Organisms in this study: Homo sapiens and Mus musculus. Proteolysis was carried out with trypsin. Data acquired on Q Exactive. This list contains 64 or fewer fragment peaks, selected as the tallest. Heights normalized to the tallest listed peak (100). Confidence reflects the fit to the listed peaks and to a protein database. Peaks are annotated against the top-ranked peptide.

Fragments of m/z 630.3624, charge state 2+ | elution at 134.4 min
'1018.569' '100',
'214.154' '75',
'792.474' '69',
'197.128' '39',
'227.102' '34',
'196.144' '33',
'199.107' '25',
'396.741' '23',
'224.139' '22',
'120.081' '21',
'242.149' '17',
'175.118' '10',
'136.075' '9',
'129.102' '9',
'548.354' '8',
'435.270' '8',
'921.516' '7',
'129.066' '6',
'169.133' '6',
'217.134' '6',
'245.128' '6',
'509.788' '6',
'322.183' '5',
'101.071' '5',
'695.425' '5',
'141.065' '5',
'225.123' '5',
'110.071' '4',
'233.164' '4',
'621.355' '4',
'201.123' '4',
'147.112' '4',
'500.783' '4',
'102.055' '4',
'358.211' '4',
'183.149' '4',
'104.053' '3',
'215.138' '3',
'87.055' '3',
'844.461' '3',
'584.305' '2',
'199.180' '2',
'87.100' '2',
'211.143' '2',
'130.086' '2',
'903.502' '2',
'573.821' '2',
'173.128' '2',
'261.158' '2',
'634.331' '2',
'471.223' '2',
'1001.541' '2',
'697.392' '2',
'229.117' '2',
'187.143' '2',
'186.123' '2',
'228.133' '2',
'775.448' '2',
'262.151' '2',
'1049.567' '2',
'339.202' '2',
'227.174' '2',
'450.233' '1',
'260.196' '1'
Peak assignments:
- a1, 101.071
- immonium E, 102.055
- immonium F, 120.081
- y1, 175.118
- int. LP-CO, 183.149
- int. PE-CO, 199.107
- int. IL-CO, 199.180
- int. LP, 211.143
- a2, 214.154
- int. PF-CO, 217.134
- b2-H2O, 224.139
- b2-NH3, 225.123
- int. PE, 227.102
- int. IL, 227.174
- int. FI-CO, 233.164
- b2, 242.149
- int. PF, 245.128
- int. FI, 261.158
- y2, 322.183
- b3, 339.202
- int. PFI, 358.211
- y6++, 396.741
- y3, 435.270
- b4-H2O, 450.233
- int. PEPF, 471.223
- y8-H2O++, 500.783
- y8++, 509.788
- y4, 548.354
- int. PEPFI, 584.305
- parent-H2O++, 621.355
- y5, 695.425
- int. PEPFIL, 697.392
- y6-NH3, 775.448
- y6, 792.474
- y7-H2O, 903.502
- y7, 921.516
- y8-NH3, 1001.541
- y8, 1018.569
Likeliest peptide: QLPEPFILFR [0.99]
Mods: none | Molecular formula: C62H94N14O14 | Monoisotopic mass: 1258.7074 Da | Matched intensity: 77% | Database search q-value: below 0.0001